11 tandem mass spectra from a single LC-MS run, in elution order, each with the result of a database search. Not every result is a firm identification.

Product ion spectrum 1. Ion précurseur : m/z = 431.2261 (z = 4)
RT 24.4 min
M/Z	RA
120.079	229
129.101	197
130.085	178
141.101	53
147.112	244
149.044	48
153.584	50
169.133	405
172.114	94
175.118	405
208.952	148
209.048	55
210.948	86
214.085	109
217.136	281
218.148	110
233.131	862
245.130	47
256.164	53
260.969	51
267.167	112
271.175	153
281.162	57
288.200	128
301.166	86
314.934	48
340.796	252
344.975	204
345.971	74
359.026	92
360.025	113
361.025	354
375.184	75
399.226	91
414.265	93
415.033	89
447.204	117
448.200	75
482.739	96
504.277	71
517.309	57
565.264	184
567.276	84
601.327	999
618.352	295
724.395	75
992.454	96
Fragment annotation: nothing assigned
Candidate peptides: unknown

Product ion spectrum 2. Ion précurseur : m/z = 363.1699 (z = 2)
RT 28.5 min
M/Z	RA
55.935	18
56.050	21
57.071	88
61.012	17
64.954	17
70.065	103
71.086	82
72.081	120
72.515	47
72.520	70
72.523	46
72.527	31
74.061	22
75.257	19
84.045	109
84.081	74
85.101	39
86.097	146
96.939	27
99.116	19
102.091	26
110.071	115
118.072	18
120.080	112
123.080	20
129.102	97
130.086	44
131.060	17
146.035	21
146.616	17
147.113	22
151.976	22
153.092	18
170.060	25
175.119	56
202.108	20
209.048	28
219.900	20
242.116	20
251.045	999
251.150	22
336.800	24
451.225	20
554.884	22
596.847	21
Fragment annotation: nothing assigned
Candidate peptides: not identified

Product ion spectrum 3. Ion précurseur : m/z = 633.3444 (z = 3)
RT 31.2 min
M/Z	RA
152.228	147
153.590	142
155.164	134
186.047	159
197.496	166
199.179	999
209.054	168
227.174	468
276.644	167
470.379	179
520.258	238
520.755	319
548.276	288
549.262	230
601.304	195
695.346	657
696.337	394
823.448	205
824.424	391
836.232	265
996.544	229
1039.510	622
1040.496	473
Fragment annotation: nothing assigned
Candidate peptides: no peptide assigned

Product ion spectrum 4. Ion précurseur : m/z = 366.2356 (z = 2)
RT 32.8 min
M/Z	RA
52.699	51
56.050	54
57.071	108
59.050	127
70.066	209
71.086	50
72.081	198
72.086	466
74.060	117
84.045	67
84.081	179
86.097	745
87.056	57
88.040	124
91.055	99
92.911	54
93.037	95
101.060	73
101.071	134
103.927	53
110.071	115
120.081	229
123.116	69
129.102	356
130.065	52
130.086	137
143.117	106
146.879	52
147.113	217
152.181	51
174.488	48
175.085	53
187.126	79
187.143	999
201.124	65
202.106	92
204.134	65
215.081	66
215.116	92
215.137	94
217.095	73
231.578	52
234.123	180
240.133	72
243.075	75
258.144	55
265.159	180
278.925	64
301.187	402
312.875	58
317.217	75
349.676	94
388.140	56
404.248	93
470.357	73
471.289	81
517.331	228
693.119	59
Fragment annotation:
y1	147.113
y3	317.217
y4	404.248
y5	517.331
b2	215.137
y1-H2O	129.102
y1-NH3	130.086
a1	74.060
a2	187.143
LSG-H2O internal	240.133
LSG internal	258.144
Imm-K-NH3	84.081
Imm-L/I	86.097
Candidate peptides:
1. TILSGLK, 50%
2. TIISIGK, 10%
The evidence is split between these peptides.

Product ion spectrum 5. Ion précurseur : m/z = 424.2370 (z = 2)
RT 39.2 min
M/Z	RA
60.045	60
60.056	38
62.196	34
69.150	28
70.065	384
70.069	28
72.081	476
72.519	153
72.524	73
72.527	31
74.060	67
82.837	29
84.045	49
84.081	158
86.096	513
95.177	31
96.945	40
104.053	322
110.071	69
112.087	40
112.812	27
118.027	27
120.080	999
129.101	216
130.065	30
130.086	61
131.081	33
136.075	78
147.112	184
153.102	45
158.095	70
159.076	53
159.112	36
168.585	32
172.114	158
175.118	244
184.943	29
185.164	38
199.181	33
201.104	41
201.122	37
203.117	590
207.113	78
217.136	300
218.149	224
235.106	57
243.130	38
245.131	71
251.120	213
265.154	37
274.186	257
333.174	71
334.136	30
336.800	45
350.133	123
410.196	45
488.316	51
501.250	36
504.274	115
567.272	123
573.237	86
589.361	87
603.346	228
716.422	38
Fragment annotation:
y1	175.118
y4	504.274
y5	603.346
y6	716.422
b2	245.131
y1-NH3	158.095
a2	217.136
Imm-S	60.045
Imm-V	72.081
Imm-E-H2O	84.045
Imm-L/I	86.096
Imm-M	104.053
Imm-R-NH3	112.087
Candidate peptides:
1. MLVSLER, 50%

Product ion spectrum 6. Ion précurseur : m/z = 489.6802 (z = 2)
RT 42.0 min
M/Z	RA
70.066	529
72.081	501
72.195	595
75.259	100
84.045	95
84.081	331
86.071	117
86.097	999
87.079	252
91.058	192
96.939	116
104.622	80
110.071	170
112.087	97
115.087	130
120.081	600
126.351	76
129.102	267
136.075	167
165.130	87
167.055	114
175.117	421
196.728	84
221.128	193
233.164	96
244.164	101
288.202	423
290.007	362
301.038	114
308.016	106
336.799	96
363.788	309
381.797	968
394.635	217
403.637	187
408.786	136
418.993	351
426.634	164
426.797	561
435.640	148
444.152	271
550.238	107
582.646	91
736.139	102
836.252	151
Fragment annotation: nothing assigned
Candidate peptides: unknown

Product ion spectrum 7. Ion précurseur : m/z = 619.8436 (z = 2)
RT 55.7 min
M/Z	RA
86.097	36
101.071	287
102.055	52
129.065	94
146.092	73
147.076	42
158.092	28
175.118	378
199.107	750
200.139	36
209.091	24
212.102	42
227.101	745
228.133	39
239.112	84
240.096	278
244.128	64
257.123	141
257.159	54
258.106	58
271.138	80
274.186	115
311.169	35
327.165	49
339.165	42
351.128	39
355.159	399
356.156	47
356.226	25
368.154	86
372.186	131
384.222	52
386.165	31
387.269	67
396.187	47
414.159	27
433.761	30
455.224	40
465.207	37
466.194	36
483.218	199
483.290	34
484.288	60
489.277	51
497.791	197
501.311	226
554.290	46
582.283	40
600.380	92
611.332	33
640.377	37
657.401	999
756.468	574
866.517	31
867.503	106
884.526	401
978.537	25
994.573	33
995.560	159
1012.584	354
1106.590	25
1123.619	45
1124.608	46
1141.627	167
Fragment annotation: nothing assigned
Candidate peptides: none found

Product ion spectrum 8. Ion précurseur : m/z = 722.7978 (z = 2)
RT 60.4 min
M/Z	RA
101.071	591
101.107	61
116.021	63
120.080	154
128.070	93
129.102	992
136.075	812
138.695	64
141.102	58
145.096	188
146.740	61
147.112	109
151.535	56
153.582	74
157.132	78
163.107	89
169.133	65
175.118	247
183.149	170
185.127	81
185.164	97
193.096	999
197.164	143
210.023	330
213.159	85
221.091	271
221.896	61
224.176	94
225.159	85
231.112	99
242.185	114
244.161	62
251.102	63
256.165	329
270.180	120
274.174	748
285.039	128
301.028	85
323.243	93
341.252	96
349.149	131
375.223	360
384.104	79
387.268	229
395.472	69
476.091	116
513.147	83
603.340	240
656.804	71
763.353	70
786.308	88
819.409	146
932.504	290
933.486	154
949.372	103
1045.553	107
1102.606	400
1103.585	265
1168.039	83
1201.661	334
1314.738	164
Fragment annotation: nothing assigned
Candidate peptides: unassigned

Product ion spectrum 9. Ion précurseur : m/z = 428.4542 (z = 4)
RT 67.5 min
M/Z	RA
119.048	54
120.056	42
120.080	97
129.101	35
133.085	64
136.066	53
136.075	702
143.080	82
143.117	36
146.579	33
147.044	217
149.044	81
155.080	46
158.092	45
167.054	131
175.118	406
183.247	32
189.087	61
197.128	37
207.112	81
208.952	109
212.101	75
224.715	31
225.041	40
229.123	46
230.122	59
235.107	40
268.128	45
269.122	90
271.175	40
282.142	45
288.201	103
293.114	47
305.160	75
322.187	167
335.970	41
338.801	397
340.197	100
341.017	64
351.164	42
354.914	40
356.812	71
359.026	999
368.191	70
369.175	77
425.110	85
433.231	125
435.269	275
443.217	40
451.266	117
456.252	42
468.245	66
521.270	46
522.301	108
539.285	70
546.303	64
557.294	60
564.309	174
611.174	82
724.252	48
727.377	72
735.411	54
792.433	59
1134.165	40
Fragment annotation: nothing assigned
Candidate peptides: unknown

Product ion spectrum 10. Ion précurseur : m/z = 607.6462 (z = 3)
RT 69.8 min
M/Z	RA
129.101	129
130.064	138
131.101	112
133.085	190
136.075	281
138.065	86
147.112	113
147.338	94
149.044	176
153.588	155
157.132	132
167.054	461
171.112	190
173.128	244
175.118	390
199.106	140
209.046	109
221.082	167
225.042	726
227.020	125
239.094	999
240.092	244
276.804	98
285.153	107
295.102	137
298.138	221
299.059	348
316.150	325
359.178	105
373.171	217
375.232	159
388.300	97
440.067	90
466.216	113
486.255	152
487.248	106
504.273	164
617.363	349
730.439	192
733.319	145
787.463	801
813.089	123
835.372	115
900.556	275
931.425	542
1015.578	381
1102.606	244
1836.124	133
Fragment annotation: nothing assigned
Candidate peptides: no reliable match
Several fragments fit a peptide of similar m/z: ISDLGLIEISR, 2+, precursor 608.35. Ions: y1 175.118, b3 316.150, y3 375.232, b5 486.255, y5 617.363, y7 787.463, y8 900.556, y9 1015.578, y10 1102.606

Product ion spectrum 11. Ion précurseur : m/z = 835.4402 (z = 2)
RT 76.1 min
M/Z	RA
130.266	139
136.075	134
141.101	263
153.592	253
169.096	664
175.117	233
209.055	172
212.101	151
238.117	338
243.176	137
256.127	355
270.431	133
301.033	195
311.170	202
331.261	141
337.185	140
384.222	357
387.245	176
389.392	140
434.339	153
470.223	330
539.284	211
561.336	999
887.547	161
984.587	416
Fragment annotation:
y5	561.336
y8	887.547
y9	984.587
PAS-H2O internal	238.117
PAS internal	256.127
PNV internal	311.170
PASVD internal	470.223
Candidate peptides:
1. TDPASVDPNVIPAFVK, 60%

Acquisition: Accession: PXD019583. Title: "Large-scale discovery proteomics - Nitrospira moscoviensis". The sample was obtained from Nitrospira moscoviensis. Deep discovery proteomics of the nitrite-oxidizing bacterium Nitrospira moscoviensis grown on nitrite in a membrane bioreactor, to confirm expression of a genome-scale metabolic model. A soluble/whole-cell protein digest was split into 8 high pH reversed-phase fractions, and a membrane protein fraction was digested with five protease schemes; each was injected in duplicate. Conditions of this sample: run type: fraction series; strain: M-1; genome: NZ_CP011801.1; material: cells; medium: NOB mineral salts medium with nitrite; setting: membrane bioreactor, steady state; extract: soluble protein fraction, high pH reversed-phase fractionated; fraction: high pH fraction 5. The proteins had been digested by trypsin. Data acquired on Q Exactive.